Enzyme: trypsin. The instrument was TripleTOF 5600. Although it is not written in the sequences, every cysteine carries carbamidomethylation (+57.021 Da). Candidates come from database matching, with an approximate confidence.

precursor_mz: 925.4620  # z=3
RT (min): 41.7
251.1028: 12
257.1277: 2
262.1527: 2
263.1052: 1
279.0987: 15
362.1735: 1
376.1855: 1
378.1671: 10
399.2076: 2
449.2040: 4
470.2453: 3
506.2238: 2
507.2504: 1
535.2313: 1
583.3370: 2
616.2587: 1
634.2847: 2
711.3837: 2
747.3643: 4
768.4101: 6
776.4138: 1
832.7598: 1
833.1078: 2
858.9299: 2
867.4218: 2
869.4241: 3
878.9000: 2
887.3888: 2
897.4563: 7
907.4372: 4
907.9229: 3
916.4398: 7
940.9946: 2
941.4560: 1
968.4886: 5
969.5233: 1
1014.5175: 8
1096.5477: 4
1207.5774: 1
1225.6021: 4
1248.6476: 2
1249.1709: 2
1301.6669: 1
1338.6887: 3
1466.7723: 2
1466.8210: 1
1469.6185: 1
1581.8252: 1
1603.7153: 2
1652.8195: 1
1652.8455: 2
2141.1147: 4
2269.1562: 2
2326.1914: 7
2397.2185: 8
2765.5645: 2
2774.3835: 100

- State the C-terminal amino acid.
  Arginine [R].

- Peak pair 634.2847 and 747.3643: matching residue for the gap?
  The separation is 113.0796, consistent with leucine or isoleucine (L/I) at residue mass 113.0841.

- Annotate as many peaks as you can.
  p 2774.3835 | b2 279.0987 | a2 251.1028 | b3 378.1671 | y18^2+ 1014.5175 | y22 2397.2185 | y21 2326.1914 | y8 897.4563 | y7 768.4101 | y9 968.4886 | y19 2141.1147 | b7 747.3643 | b4 449.2040 | y10 1096.5477 | y11 1225.6021 | y4 470.2453 | y12 1338.6887 | y17^2+ 940.9946 | b6 634.2847 | y5 583.3370 | y3 399.2076 | y6 711.3837 | y2 262.1527 | y15 1652.8455 | y13 1466.7723 | y23^2+ 1248.6476 | b5 506.2238 | y20 2269.1562 | y14 1581.8252 | int. IFD 376.1855 | y11-18 1207.5774 | int. FD 263.1052

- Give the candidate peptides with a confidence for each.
  - DYVAGQIFDLADKLEQAEGQLAHSR, 0.99

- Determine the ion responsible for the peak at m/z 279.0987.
  Identity of m/z 279.0987: b2 - the first 2 residues (DY), charge 1+.

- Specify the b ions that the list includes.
  b2, b3, b4, b5, b6 and b7.